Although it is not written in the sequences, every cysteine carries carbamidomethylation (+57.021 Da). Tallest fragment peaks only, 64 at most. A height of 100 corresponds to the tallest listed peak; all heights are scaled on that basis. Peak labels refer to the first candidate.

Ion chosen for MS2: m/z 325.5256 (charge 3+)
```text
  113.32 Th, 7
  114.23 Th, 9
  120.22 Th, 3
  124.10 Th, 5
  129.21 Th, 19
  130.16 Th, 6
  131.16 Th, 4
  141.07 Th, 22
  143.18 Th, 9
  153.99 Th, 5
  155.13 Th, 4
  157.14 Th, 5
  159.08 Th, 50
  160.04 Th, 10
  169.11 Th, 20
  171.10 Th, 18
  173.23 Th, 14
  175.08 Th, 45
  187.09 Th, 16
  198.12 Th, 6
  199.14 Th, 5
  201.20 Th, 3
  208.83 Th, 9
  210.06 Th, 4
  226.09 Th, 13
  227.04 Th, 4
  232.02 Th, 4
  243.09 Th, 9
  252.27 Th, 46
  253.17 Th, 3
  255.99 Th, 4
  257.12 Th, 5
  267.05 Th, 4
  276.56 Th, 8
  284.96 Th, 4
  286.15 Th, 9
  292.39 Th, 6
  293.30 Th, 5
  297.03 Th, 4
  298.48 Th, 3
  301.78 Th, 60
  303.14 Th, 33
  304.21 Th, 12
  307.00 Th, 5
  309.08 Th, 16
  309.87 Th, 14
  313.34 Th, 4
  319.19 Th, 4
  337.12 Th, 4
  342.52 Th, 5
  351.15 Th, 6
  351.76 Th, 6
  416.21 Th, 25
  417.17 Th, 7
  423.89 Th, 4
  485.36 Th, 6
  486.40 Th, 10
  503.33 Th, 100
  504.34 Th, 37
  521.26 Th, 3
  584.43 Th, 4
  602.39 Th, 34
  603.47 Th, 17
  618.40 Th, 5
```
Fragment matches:
y4 503.33
y5++ 301.78
a2 159.08
y4++ 252.27
y1 175.08
y4 isotope 504.34
y5 602.39
y2 303.14
y3 416.21
y5 isotope 603.47
b2 187.09
y2-NH3 286.15
y3++ 208.83
y3 isotope 417.17
y1-H2O 157.14
Candidate peptides:
- EGSVVSLKR (confidence 99%)
Chemical formula: C41H75N13O14; Calculated mass: 973.5556 Da; Precursor error: -0.7 ppm; Matched intensity: 58%; Measured neutral mass: 973.555 Da; Residues whose order the peaks leave open: E1-G2, S3-V4

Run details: Biological source: Methylorubrum extorquens PA1. Sample details: strain: PA1; material: bacterial cells. For digestion, trypsin was used. Fragmentation was carried out by HCD, with Orbitrap Fusion as the instrument. Fragment tolerance: 0.5 m/z.